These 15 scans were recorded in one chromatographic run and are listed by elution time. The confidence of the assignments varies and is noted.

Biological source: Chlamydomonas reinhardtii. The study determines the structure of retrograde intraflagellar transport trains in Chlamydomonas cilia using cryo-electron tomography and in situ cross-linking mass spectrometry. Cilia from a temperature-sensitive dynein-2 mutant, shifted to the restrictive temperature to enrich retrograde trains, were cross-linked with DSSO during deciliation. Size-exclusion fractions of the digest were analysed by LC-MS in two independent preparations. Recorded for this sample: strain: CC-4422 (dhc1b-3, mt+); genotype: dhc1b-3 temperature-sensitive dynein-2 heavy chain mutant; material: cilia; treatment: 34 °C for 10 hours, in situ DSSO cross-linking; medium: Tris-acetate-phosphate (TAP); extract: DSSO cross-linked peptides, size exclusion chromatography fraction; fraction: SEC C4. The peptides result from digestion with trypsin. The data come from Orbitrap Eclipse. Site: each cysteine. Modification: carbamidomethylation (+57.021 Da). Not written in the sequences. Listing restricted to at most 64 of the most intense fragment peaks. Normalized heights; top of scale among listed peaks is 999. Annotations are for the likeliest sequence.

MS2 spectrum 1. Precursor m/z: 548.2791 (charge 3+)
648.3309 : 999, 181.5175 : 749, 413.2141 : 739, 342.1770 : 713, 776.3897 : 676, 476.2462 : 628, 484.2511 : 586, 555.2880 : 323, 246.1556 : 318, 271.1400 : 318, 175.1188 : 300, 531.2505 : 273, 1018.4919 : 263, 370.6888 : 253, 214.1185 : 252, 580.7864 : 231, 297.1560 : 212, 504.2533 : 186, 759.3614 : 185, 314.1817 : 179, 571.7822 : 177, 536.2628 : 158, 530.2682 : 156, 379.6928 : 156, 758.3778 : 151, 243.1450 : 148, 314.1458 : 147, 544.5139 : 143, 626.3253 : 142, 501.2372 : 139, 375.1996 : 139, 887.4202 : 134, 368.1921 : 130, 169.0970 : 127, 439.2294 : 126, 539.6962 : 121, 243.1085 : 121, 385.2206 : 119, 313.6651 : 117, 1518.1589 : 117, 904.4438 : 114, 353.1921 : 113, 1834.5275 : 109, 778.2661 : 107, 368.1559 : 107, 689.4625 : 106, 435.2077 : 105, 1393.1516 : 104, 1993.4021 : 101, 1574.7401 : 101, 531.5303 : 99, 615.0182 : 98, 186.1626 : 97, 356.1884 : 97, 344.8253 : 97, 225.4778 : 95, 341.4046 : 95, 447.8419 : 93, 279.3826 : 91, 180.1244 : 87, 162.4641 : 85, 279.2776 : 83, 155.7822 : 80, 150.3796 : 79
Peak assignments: nothing assigned
Interpretation: not identified
A peptide near this m/z would explain some peaks: AAAGAAAAAGGQQTATEAR, 3+, precursor 548.61. Ions: 175.1188 = y1 | 214.1185 = b3 | 246.1556 = y2 | 271.1400 = b4 | 342.1770 = b5 | 375.1996 = y3 | 413.2141 = b6 | 476.2462 = y4 | 484.2511 = b7 | 555.2880 = b8 | 626.3253 = b9 | 648.3309 = y6 | 776.3897 = y7 | 904.4438 = y8 | 1018.4919 = y10

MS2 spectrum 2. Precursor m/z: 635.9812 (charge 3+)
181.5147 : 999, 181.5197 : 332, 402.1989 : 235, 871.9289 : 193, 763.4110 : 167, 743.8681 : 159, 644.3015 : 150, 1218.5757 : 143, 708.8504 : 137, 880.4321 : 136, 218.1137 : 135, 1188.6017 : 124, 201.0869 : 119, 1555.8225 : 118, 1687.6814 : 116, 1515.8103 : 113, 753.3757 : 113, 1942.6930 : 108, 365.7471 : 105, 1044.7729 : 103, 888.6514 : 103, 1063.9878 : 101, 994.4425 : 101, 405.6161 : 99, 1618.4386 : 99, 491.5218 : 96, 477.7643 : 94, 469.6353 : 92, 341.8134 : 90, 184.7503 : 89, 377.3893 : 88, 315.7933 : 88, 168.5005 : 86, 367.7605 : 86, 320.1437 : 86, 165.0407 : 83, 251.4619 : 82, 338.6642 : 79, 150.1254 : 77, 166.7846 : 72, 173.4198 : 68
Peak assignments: nothing assigned
Interpretation: unidentified

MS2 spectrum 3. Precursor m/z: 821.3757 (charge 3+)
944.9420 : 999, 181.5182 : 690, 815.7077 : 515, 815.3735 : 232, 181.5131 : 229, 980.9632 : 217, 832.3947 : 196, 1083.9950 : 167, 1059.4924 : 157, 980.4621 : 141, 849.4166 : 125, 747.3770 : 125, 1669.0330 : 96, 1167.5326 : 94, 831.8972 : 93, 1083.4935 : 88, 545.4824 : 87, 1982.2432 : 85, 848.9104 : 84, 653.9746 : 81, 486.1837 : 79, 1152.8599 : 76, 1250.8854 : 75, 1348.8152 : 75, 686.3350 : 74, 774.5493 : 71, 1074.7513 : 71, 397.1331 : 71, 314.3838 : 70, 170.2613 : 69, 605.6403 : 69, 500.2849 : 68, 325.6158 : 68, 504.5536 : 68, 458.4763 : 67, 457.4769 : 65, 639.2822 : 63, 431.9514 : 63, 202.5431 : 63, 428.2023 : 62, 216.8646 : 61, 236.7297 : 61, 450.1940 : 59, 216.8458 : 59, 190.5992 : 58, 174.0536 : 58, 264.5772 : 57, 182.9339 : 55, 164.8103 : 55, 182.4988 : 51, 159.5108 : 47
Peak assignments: 831.8972 = y17(2+) | 944.9420 = y19(2+) +PE | 980.4621 = y20(2+) +A | 1059.4924 = y22(2+) +SA | 1167.5326 = y24(2+) +SE | 486.1837 = b5-NH3 | 815.3735 = p-H2O(3+) | 815.7077 = p-NH3(3+) | 980.9632 = y20(2+) isotope
Interpretation: QSESAAPEPSSSSRAPEGGSSGFPR
Confidence in the match: 60%

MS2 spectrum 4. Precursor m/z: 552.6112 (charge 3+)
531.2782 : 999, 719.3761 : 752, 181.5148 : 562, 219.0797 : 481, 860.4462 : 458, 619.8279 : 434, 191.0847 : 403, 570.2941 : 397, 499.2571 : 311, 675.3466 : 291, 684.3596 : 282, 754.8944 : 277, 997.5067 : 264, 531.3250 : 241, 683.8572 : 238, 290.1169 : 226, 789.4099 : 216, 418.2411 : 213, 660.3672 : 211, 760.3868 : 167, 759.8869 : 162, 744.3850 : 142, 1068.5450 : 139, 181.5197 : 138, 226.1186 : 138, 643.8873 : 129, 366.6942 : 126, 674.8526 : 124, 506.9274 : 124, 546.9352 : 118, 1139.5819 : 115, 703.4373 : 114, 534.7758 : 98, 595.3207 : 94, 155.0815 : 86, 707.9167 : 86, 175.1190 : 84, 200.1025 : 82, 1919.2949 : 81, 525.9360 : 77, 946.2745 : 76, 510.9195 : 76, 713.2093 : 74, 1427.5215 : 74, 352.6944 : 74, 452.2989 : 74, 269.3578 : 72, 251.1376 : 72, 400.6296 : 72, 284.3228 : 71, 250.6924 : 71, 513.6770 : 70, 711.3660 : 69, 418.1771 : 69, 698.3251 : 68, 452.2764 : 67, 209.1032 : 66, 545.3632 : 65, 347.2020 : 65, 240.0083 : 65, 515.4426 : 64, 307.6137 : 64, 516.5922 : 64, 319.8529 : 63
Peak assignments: nothing assigned
Interpretation: none found

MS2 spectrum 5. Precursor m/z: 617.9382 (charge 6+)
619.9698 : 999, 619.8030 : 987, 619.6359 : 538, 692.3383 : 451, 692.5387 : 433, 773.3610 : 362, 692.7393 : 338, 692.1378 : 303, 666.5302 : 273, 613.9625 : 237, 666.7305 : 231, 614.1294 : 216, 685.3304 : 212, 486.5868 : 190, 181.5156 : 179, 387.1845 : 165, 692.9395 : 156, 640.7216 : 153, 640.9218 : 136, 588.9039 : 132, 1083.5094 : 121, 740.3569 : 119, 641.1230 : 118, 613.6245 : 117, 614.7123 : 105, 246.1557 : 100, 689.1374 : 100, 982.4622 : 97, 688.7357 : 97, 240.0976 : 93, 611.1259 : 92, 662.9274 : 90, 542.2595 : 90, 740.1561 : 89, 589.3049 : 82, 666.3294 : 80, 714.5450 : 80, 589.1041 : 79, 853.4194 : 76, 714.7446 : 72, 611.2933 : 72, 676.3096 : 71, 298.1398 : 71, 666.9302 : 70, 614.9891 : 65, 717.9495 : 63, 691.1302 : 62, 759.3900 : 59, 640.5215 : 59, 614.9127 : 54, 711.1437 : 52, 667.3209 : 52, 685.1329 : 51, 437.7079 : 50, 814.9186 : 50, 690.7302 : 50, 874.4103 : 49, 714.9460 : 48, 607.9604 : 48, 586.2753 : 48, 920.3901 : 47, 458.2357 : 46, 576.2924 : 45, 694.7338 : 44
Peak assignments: nothing assigned
Interpretation: no reliable match

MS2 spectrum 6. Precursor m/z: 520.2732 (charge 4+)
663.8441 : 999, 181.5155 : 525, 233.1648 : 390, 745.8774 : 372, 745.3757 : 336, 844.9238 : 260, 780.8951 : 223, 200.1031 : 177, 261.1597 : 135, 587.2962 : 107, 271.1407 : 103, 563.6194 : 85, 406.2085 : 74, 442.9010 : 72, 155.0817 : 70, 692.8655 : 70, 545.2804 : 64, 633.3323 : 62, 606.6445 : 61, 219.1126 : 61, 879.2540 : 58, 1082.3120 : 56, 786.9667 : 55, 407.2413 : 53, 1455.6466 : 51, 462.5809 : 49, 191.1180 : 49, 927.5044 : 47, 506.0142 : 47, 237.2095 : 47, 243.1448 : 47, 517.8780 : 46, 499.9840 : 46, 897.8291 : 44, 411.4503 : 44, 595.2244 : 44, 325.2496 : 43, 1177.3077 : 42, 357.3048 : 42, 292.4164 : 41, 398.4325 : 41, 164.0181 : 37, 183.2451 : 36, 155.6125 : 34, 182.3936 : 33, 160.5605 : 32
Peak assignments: nothing assigned
Interpretation: no confident match

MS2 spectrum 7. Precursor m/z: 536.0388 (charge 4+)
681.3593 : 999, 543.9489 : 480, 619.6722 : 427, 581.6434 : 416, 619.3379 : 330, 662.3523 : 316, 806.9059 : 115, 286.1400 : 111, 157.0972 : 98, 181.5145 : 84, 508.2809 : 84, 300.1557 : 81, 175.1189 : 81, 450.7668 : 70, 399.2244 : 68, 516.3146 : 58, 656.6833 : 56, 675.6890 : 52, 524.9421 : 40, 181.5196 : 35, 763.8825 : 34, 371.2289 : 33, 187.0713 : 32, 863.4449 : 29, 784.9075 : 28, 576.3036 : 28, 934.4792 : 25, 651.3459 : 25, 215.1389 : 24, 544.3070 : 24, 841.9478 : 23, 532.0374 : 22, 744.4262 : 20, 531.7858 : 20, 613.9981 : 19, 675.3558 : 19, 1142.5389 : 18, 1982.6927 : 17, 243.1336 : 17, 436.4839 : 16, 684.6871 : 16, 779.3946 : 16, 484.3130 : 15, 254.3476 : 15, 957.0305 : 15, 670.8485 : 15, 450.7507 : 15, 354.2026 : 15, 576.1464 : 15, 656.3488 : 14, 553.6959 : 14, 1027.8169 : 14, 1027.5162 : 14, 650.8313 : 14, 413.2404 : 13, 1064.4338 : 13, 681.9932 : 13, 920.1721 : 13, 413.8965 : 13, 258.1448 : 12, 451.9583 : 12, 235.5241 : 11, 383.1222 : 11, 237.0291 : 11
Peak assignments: 175.1189 = y1 +R | 516.3146 = y4 +VLE | 744.4262 = y6 +LD | 450.7668 = y7(2+) +R | 508.2809 = y8(2+) +D | 524.9421 = y13(3+) | 543.9489 = y14(3+) +G | 581.6434 = y15(3+) +I | 619.3379 = y16(3+) +L | 662.3523 = y17(3+) +E | 681.3593 = y18(3+) +G | 157.0972 = b2 +VG | 286.1400 = b3 +E | 399.2244 = b4 +L | 656.3488 = b18(3+) | 806.9059 = y14-NH3(2+) | 863.4449 = y15-NH3(2+) | 258.1448 = a3 | 371.2289 = a4 | 531.7858 = p-NH3(4+) | 187.0713 = internal GE | 215.1389 = internal EL-CO | 243.1336 = internal EL | 300.1557 = internal GEL | 413.2404 = internal GELI | 532.0374 = p-NH3(4+) isotope | 619.6722 = y16(3+) isotope
Interpretation: VGELIGGSQREDRLDVLER
Confidence in the match: 95%
Organism: Chlamydomonas reinhardtii

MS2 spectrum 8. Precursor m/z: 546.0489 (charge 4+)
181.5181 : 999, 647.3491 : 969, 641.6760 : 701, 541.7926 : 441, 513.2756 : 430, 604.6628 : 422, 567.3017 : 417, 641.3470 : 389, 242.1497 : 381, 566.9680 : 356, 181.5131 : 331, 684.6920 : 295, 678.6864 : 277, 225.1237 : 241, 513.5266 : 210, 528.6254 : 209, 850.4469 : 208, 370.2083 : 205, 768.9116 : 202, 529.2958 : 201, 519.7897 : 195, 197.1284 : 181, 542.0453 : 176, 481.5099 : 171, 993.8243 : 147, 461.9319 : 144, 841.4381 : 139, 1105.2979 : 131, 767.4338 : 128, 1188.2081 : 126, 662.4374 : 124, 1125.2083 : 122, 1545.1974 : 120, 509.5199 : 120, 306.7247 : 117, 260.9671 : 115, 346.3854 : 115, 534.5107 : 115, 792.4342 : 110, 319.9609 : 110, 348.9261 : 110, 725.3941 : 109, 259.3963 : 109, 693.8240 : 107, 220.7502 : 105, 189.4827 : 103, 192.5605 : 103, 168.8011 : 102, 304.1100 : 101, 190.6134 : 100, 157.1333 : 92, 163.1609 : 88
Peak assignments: 461.9319 = y12(3+) | 792.4342 = y14(2+) +AE | 528.6254 = y14(3+) | 566.9680 = y15(3+) +D | 604.6628 = y16(3+) +L | 647.3491 = y17(3+) +Q | 242.1497 = b2 +LQ | 370.2083 = b3 +Q | 841.4381 = y15-NH3(2+) | 225.1237 = b2-NH3 | 541.7926 = p-NH3(4+) | 513.2756 = internal EQVR | 542.0453 = p-NH3(4+) isotope | 567.3017 = y15(3+) isotope
Interpretation: LQQLDAEVAELRGAEQVRR
Confidence in the match: 75%

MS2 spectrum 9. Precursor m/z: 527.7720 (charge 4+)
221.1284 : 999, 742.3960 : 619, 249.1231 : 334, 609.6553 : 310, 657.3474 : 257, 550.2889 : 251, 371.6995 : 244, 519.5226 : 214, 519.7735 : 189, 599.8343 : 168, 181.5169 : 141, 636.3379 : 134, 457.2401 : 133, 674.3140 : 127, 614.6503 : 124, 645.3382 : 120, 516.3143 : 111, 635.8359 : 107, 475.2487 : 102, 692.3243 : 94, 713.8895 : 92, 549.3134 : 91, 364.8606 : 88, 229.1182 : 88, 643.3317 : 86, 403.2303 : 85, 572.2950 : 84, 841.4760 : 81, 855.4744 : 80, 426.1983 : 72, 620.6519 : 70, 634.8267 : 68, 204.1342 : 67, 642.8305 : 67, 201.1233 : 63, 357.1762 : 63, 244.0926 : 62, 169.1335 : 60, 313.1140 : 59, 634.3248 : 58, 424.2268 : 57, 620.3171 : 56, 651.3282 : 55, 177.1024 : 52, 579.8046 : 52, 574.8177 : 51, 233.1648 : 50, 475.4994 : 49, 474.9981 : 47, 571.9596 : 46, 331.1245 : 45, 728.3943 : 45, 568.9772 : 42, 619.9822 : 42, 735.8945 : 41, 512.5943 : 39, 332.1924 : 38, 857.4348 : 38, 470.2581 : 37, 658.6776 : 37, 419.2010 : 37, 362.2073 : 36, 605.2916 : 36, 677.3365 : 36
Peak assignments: nothing assigned
Interpretation: not identified

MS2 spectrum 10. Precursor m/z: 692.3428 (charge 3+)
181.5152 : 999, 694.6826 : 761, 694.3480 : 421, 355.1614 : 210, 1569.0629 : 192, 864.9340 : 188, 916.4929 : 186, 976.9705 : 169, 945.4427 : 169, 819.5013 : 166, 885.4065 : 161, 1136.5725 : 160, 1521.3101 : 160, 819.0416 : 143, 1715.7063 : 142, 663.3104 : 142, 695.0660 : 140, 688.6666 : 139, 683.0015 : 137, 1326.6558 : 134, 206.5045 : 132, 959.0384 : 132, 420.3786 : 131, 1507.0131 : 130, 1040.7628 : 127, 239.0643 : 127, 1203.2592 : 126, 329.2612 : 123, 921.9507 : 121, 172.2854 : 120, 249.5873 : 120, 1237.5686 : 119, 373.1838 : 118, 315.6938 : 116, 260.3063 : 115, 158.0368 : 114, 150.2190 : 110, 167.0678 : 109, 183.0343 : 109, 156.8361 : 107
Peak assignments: nothing assigned
Interpretation: unassigned

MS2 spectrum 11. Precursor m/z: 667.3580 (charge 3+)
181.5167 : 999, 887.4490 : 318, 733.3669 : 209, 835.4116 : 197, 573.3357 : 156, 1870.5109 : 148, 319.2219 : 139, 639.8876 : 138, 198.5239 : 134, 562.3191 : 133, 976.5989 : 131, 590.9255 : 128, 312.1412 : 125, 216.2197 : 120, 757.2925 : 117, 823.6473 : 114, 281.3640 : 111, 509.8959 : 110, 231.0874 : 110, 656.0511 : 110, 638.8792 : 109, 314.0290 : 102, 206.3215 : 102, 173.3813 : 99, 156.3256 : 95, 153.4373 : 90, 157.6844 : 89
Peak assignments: 573.3357 = y4 | 887.4490 = y14(2+) | 835.4116 = b14(2+)
Interpretation: LLQGQARHFTM[+15.9949]QELRR
Confidence in the match: 60%

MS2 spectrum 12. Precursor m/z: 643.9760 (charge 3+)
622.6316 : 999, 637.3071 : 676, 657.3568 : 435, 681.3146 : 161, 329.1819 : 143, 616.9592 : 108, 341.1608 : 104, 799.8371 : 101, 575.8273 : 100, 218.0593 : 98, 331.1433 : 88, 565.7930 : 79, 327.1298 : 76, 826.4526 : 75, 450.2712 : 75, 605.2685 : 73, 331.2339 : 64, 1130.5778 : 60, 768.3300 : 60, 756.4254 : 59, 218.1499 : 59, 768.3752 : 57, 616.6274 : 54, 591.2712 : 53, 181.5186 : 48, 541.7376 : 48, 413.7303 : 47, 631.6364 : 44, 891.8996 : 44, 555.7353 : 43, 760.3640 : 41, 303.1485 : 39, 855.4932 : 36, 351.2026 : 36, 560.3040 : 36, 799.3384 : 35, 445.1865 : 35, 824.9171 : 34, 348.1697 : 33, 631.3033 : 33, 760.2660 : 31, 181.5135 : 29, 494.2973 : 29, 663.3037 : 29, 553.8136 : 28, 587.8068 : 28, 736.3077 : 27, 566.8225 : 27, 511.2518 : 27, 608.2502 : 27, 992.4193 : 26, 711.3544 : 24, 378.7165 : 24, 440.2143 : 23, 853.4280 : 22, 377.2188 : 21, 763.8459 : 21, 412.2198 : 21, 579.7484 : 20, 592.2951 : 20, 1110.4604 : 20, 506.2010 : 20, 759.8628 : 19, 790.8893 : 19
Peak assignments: nothing assigned
Interpretation: none found

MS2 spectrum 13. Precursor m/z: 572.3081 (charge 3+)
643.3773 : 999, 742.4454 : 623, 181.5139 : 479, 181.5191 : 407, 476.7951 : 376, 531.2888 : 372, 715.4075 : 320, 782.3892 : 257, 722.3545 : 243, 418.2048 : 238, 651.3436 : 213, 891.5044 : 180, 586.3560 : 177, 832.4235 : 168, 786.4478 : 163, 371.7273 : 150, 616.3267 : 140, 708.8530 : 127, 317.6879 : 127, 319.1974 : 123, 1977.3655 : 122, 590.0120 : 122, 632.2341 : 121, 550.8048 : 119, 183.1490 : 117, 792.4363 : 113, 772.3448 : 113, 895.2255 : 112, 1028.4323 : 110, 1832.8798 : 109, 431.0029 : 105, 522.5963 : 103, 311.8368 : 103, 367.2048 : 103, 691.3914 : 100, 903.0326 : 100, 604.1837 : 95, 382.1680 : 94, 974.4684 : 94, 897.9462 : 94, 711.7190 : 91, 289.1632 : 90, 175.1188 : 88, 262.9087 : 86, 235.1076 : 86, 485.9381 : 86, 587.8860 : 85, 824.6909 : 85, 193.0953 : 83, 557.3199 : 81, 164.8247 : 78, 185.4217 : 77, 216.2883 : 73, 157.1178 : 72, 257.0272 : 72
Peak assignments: 319.1974 = y3 +TAK | 586.3560 = y6 +GPI | 643.3773 = y7 +G | 742.4454 = y8 +V | 371.7273 = y8(2+) | 476.7951 = y10(2+) +PI
Interpretation: NSTEMLSPIVGGPITAK
Confidence in the match: 90%
Organism: Chlamydomonas reinhardtii
Probable co-eluting peptide: KDFTMVFDAMHAVTGPYAKR, 4+, precursor 572.04. Ions: 175.1188 = y1 | 691.3914 = y6 | 722.3545 = b6 | 792.4363 = y7 | 891.5044 = y8

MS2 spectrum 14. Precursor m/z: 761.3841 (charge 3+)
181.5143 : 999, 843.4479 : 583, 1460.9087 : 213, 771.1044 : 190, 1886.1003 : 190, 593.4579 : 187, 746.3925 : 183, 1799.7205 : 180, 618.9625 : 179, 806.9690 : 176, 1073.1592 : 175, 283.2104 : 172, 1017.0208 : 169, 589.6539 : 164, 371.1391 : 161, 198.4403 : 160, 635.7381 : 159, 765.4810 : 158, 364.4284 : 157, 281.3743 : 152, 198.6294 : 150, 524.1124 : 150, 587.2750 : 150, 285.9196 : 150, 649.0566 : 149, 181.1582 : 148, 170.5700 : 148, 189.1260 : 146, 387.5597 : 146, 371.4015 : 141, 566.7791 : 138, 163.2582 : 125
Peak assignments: nothing assigned
Interpretation: no confident match

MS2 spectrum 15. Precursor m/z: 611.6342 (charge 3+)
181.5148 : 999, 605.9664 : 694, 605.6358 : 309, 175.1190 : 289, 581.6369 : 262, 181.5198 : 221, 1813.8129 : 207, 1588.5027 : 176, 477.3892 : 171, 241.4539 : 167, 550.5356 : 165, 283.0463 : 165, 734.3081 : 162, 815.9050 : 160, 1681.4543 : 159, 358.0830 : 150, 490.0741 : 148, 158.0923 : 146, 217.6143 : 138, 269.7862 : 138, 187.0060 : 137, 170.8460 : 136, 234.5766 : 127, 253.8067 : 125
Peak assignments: nothing assigned
Interpretation: no peptide assigned